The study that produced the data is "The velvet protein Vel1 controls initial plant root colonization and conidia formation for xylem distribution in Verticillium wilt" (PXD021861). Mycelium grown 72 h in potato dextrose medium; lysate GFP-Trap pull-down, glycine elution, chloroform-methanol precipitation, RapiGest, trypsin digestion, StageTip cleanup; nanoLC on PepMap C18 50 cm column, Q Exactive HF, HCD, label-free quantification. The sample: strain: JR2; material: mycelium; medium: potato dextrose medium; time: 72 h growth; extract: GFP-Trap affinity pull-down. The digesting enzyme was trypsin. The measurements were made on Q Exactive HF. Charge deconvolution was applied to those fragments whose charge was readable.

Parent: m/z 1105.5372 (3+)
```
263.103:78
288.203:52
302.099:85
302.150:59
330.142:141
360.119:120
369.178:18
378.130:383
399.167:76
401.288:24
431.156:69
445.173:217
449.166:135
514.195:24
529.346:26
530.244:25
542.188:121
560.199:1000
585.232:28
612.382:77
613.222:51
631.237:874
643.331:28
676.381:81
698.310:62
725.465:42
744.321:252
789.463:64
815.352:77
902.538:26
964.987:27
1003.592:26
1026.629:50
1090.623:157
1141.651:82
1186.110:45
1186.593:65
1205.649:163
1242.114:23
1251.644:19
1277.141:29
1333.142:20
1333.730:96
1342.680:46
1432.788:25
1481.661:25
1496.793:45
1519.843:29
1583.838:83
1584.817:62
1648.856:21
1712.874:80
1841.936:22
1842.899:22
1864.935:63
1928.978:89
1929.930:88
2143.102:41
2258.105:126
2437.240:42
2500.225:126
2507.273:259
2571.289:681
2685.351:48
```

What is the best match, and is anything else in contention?
(pyro)-QAFDDAIAELDTLSEESYKDSTLIM(ox)QLLR
Match probability: 99%
Other candidates: nothing close

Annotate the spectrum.
y2 at 288.203 | y3 at 401.288 | y4 at 529.346 | y5 at 676.381 | y6 at 789.463 | y7 at 902.538 | y8 at 1003.592 | y9 at 1090.623 | y10 at 1205.649 | y11 at 1333.730 | y12 at 1496.793 | y13 at 1583.838 | y14 at 1712.874 | y15 at 1841.936 | y16 at 1928.978 | y16^2+ at 964.987 | y18 at 2143.102 | y19 at 2258.105 | y20^2+ at 1186.110 | y21 at 2500.225 | y22 at 2571.289 | y23^2+ at 1342.680 | b3 at 330.142 | b4 at 445.173 | b5 at 560.199 | b6 at 631.237 | b7 at 744.321 | b8 at 815.352 | y5-CH4SO at 612.382 | y6-CH4SO at 725.465 | y9-CH4SO at 1026.629 | y10-CH4SO at 1141.651 | y13-CH4SO at 1519.843 | y21-NH3^2+ at 1242.114 | y22-CH4SO at 2507.273 | y22-H2O^2+ at 1277.141 | b5-H2O at 542.188 | b6-H2O at 613.222 | a3 at 302.150 | internal FD at 263.103 | internal DDA at 302.099 | internal FDD at 378.130 | internal AFDD at 449.166

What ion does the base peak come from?
The peak at m/z 560.199 is b5: the first 5 residues (QAFDD), charge 1+.

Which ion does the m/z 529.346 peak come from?
m/z 529.346 is y4: the last 4 residues (QLLR), charge 1+.

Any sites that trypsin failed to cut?
1, on the C-terminal side of K19.

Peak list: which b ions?
b3, b4, b5, b6, b7 and b8.